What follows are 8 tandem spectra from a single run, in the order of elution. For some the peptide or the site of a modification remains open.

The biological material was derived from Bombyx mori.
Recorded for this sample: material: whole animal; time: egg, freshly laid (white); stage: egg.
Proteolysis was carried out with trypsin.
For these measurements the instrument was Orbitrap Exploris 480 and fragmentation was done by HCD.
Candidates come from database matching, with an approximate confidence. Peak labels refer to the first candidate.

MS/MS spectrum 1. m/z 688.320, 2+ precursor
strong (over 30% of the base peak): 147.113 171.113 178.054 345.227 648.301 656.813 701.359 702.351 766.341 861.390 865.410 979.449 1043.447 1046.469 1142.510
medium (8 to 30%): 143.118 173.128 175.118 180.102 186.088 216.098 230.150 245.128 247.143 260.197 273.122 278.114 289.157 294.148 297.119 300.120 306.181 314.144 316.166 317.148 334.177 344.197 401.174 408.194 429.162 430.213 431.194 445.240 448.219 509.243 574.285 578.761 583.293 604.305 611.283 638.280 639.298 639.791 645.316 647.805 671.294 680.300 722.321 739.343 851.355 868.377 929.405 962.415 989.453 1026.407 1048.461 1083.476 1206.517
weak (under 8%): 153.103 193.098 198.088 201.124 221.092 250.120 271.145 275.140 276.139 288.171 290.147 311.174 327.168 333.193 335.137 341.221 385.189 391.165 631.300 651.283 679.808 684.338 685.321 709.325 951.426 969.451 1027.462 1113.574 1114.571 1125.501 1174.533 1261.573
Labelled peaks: 701.359: y7, 1046.469: y10, 861.390: y8, 345.227: y3, 294.148: y6-NH3++, 431.194: y8++, 175.118: y1, 273.122: int(SQG), 578.761: y11-H2O++, 989.453: y9, 173.128: a2, 604.305: y6, 684.338: y7-NH3, 1174.533: y11, 1261.573: y12, 311.174: b3-H2O, 201.124: b2
Suggested sequence: ISQGQC[+57.0215]PGSDGIR selected as M+1, highly likely, 85%; anything else, less likely, 15%
Order not fixed by the main ion series: G8-D10, G11-I12

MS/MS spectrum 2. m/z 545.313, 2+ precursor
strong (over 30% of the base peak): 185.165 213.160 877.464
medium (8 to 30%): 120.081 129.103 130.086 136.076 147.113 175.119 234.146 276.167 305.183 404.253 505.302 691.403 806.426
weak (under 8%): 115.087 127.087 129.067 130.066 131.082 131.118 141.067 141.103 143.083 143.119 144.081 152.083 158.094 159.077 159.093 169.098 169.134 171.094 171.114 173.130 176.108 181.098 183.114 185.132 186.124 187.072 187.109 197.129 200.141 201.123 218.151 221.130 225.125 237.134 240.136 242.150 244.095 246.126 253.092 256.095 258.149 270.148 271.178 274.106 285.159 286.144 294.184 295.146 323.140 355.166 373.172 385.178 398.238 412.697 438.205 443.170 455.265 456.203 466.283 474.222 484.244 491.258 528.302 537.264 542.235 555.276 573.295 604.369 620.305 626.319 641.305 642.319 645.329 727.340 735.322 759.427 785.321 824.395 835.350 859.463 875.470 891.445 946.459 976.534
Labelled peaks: 185.165: a2, 877.464: y9, 213.160: b2, 129.103: y1-H2O, 147.113: y1, 806.426: y8, 305.183: y3, 130.086: y1-NH3, 505.302: y5, 691.403: y7, 404.253: y4, 234.146: y2, 976.534: y10, 171.114: int(VA), 169.098: int(SV-H2O), 201.123: int(VT), 859.463: y9-H2O, 604.369: y6, 187.109: int(SV), 159.077: int(AS), 183.114: int(VT-H2O), 141.067: int(AS-H2O), 173.130: int(VT-CO), 274.106: int(ADS), 256.095: int(ADS-H2O), 373.172: int(VADS), 187.072: int(AD), 143.119: int(VA-CO), 131.082: int(AS-CO)
Suggested sequence: LVADSVTVASK, almost certain, 99%
Order not fixed by the main ion series: none

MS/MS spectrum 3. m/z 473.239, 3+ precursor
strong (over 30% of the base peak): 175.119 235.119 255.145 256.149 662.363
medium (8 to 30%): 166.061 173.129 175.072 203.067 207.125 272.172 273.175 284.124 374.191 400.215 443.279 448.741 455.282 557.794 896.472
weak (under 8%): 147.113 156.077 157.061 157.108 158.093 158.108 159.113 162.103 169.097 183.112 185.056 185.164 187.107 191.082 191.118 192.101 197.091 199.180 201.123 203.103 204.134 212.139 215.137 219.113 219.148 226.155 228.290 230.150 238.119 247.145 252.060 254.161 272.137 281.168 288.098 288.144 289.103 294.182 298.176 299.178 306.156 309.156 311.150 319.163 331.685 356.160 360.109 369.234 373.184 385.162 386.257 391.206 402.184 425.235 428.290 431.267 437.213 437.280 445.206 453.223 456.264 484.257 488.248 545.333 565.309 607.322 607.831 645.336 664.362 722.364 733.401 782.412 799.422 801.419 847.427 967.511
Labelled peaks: 662.363: y5, 175.119: y1, 175.072: a2, 448.741: y7++, 203.067: b2, 896.472: y7, 400.215: y6++, 557.794: y9++, 284.124: b3-H2O, 158.093: y1-NH3, 799.422: y6, 484.257: y8++, 185.056: b2-H2O, 331.685: y5++, 219.113: y3++, 306.156: int(APH), 565.309: y4, 437.213: y3, 645.336: y5-NH3, 453.223: int(FAPH), 157.108: y1-H2O, 391.206: y6-H2O++, 607.322: y10++, 488.248: int(PKFD), 272.137: y2-H2O, 967.511: y8, 722.364: int(PHPKFD)
Suggested sequence: DSVFAPHPKFDR selected as M+2, highly likely, 90%
Order not fixed by the main ion series: D1-S2, F10-D11

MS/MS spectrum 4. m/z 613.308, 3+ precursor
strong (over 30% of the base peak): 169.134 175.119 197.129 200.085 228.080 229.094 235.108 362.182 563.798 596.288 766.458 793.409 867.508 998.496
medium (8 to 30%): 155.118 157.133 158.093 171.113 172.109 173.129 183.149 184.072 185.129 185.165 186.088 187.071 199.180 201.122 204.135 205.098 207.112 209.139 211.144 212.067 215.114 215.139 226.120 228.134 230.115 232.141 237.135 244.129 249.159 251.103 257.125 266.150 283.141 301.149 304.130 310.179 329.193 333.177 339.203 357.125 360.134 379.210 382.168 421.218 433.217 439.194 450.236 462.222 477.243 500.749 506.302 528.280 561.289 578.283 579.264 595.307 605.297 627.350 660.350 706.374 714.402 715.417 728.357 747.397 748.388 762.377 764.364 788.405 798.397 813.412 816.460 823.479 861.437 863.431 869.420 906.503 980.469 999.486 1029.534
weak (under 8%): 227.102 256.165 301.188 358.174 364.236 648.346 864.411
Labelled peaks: 813.412: b9, 561.289: y5, 528.280: b6, 747.397: y7, 226.120: b2-H2O, 627.350: b7, 333.177: y3, 861.437: y8, 462.222: y4, 660.350: y6, 244.129: b2, 283.141: b3-H2O, 301.149: b3, 227.102: b2-NH3, 358.174: b4
Suggested sequence: DKGGVAVADYNSVVEGEK selected as M+1, highly likely, 90%
Order not fixed by the main ion series: D1-K2, V5-A6, A8-D9, G16-K18

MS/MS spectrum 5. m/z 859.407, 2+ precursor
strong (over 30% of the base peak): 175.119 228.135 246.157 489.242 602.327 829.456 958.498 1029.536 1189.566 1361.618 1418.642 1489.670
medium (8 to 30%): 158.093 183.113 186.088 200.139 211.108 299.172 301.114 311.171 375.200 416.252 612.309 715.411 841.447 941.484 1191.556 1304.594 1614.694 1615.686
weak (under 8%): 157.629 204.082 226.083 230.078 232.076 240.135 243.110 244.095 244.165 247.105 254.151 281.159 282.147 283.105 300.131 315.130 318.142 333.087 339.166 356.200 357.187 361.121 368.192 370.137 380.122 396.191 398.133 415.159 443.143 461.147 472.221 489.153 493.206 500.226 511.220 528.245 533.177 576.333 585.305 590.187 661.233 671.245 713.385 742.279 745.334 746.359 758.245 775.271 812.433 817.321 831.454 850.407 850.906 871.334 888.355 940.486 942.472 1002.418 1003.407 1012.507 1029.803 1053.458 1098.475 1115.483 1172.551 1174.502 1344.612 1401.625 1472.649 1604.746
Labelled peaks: 228.135: b2, 602.327: y5, 1418.642: y13, 489.242: y4, 958.498: y8, 1029.536: y9, 829.456: y7, 1189.566: y10, 246.157: y2, 1489.670: y14, 1361.618: y12, 175.119: y1, 715.411: y6, 1304.594: y11, 375.200: y3, 211.108: b2-NH3, 299.172: b3, 186.088: int(NA), 200.139: a2, 158.093: y1-NH3, 301.114: int(AGGD), 941.484: y8-H2O iso1, 243.110: int(NAG), 339.166: b4-NH3, 511.220: b6-NH3, 940.486: y8-H2O, 472.221: y4-NH3, 528.245: b6, 1012.507: y9-NH3, 871.334: b9-NH3, 888.355: b9, 230.078: int(GGD), 357.187: y3-H2O, 282.147: b3-NH3, 585.305: y5-NH3, 812.433: y7-NH3, 300.131: int(NAGG), 232.076: int(C[+57.0215]A), 1115.483: b11, 361.121: int(C[+57.0215]AE), 745.334: y14++, 1472.649: y14-NH3, 226.083: int(EN-H2O), 333.087: int(GDC[+57.0215]), 204.082: int(C[+57.0215]A-CO), 315.130: int(AEN), 396.191: b5-NH3, 671.245: b7-NH3, 742.279: b8-NH3, 281.159: b3-H2O, 244.095: int(EN)
Suggested sequence: LNAGGDC[+57.0215]AENILNEAR selected as M+1, almost certain, 99%
Order not fixed by the main ion series: L1-N2

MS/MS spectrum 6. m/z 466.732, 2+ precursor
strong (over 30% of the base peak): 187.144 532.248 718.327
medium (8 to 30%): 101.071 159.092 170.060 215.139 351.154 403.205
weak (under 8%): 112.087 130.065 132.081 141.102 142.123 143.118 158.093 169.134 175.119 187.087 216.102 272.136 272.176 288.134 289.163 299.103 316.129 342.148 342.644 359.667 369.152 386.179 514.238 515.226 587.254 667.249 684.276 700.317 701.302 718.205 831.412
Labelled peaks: 187.144: a2, 718.327: y5, 532.248: y4, 159.092: W immonium, 403.205: y3, 351.154: y5-NH3++, 215.139: b2, 175.119: y1, 701.302: y5-NH3, 514.238: y4-H2O, 386.179: y3-NH3, 831.412: y6, 272.136: y2-NH3, 515.226: y4-NH3, 316.129: int(WE), 289.163: y2, 158.093: y1-NH3, 112.087: R-NH3 immonium, 359.667: y5++, 288.134: int(WE-CO), 700.317: y5-H2O
Suggested sequence: TLWENNR, almost certain, 99%
Order not fixed by the main ion series: none

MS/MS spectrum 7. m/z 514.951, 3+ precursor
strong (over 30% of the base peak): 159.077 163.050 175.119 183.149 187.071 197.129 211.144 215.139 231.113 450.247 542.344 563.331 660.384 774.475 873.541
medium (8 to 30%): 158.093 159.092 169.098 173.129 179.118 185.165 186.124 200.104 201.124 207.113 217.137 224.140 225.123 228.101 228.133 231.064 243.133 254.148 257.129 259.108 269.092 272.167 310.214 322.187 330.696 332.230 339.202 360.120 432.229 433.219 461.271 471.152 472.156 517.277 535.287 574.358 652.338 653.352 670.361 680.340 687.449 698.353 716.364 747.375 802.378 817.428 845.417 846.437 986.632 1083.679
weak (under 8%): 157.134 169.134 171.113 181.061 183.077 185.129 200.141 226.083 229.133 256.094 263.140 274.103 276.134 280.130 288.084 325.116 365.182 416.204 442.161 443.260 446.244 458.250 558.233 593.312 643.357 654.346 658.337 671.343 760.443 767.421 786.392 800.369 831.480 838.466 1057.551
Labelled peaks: 774.475: y6, 159.077: a2, 873.541: y7, 187.071: b2, 542.344: y9++, 1083.679: y9, 332.230: y2, 574.358: y4, 461.271: y3, 986.632: y8, 310.214: int(PLV), 687.449: y5, 443.260: y3-H2O, 288.084: int(DDG), 274.103: a3, 442.161: b5-H2O
Suggested sequence: ADDGTPLVSLLEK[+57.0215]K, about even, 60%; ADDGTPLVSLLEKK[+57.0215], less likely, 15%; anything else, less likely, 25%
The site of the modification is ambiguous.

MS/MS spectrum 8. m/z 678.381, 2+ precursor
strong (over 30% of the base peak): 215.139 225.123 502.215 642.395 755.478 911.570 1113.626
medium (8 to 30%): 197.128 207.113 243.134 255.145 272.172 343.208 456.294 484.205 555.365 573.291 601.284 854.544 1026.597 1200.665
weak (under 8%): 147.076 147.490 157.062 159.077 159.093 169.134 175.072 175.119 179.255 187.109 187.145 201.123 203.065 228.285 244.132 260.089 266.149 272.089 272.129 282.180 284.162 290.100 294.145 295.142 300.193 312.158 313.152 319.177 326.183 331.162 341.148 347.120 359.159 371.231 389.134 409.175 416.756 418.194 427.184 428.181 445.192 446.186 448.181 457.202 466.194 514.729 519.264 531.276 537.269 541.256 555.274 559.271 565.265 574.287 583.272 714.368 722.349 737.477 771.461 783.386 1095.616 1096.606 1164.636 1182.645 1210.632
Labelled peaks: 755.478: y7, 642.395: y6, 1113.626: y11, 911.570: y9, 225.123: b2-H2O, 502.215: b5, 215.139: a2, 1026.597: y10, 343.208: y3, 243.134: b2, 456.294: y4, 272.172: y2, 1200.665: y12, 555.365: y5, 601.284: b6, 255.145: y2-NH3, 854.544: y8, 484.205: b5-H2O, 573.291: a6, 312.158: b3-H2O, 175.119: y1, 445.192: b4, 326.183: y3-NH3, 260.089: int(SDG), 1095.616: y11-H2O, 583.272: b6-H2O, 1182.645: y12-H2O, 714.368: b7, 427.184: b4-H2O, 347.120: int(SSDG), 359.159: int(SDGV), 300.193: int(VLS), 783.386: b8-H2O, 203.065: int(SD), 157.062: int(SS-H2O), 290.100: int(SSD), 371.231: int(SVIA), 201.123: int(LS), 282.180: int(IAP), 272.089: int(SSD-H2O), 1096.606: y11-NH3, 175.072: int(SS), 187.109: int(SV), 147.076: int(SS-CO)
Suggested sequence: [+42.0106]-LSSDGVLSVIAPR, highly likely, 85%; anything else, less likely, 15%
Order not fixed by the main ion series: none